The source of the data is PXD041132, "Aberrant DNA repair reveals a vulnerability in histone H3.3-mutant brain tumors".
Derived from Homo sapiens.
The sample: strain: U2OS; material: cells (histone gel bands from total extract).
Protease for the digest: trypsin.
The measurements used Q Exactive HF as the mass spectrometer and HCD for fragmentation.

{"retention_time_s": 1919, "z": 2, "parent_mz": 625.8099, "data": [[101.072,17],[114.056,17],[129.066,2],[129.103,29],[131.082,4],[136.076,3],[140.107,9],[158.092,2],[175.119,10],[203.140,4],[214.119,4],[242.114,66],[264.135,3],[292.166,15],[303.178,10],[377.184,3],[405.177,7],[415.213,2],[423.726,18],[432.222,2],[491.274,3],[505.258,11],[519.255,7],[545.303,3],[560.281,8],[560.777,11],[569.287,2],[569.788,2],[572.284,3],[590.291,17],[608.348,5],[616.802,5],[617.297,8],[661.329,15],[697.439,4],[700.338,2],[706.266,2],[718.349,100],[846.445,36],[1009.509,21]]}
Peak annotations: 175.119: y1+ +R; 303.178: y3+ +AG; 432.222: y4+ +E; 519.255: y5+ +S; 718.349: y8+ +GAA; 846.445: y9+ +K; 423.726: y9++; 1009.509: y10+ +Y; 505.258: y10++; 569.287: y11++ +Q; 114.056: b1+ +(ac)-A; 242.114: b2+ +Q; 405.177: b3+ +Y; 590.291: b5+ +KG; 661.329: b6+ +A; 158.092: y1-NH3+; 700.338: y8-H2O+; 415.213: y9-NH3++; 560.281: y11-H2O++; 560.777: y11-NH3++; 572.284: b5-H2O+; 214.119: a2+; 377.184: a3+; 616.802: p-H2O++; 617.297: p-NH3++; 129.066: int. GA; 292.166: int. YK; 101.072: immonium Q; 136.076: immonium Y; 569.788: y11++ isotope
Candidate: (ac)-AQYKGAASEAGR (99%)
Mods: acetylation on the N-terminus; Molecular formula: C52H83N17O19; Theoretical neutral mass: 1249.6051 Da; Bond coverage: 10 of 11; Source protein: Protein FAM50A (FAM50A, Q14320); Species: Homo sapiens